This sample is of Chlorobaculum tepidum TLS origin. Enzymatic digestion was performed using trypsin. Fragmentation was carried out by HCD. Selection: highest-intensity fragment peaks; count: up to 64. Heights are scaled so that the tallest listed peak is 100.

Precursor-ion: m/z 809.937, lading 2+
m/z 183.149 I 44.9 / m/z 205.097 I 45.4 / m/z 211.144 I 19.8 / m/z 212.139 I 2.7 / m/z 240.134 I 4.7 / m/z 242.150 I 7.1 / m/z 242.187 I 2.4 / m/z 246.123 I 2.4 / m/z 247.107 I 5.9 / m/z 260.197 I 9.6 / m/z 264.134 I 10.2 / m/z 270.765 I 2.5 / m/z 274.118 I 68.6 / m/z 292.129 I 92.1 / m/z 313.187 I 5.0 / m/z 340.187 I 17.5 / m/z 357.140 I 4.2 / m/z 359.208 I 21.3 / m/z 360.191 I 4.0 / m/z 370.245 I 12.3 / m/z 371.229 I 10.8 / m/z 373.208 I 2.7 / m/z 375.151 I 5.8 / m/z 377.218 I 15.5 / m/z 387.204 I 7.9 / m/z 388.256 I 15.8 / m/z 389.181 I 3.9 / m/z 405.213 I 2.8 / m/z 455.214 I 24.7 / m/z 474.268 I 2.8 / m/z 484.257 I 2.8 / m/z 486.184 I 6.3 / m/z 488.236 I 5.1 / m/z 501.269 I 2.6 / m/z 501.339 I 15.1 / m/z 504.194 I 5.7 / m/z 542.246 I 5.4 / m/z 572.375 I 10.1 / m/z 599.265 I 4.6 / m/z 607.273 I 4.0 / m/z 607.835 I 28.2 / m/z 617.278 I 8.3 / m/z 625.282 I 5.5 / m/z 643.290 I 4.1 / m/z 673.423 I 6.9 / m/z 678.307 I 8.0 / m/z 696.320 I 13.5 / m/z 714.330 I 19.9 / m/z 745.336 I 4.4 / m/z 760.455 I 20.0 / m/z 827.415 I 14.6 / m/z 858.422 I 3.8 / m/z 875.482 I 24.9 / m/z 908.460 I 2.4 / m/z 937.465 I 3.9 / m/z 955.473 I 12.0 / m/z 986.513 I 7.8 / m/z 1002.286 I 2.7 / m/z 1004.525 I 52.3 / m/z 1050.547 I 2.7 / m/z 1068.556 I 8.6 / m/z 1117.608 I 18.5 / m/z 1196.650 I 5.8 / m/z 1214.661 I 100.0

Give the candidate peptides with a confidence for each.
FGSLPIEDSTAIQIK
Assignment confidence: 99%

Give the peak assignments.
1214.661 y(11) | 292.129 b(3) | 274.118 b(3)-H2O | 1004.525 y(9) | 205.097 b(2) | 183.149 internal LP-CO | 607.835 y(11)^2 | 875.482 y(8) | 455.214 internal PIED | 760.455 y(7) | 211.144 internal LP | 1117.608 y(10) | 340.187 internal PIE | 388.256 y(3) | 377.218 a(4) | 501.339 y(4) | 370.245 y(3)-H2O | 371.229 y(3)-NH3 | 264.134 a(3) | 572.375 y(5) | 260.197 y(2) | 387.204 b(4)-H2O | 986.513 y(9)-H2O | 242.150 internal IQ | 673.423 y(6) | 375.151 internal DSTA | 1196.650 y(11)-H2O | 542.246 internal PIEDS | 313.187 internal AIQ | 643.290 internal PIEDST | 405.213 b(4) | 484.257 b(5)-H2O | 373.208 internal STAI | 242.187 y(2)-H2O

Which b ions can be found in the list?
b2, b3 and b4.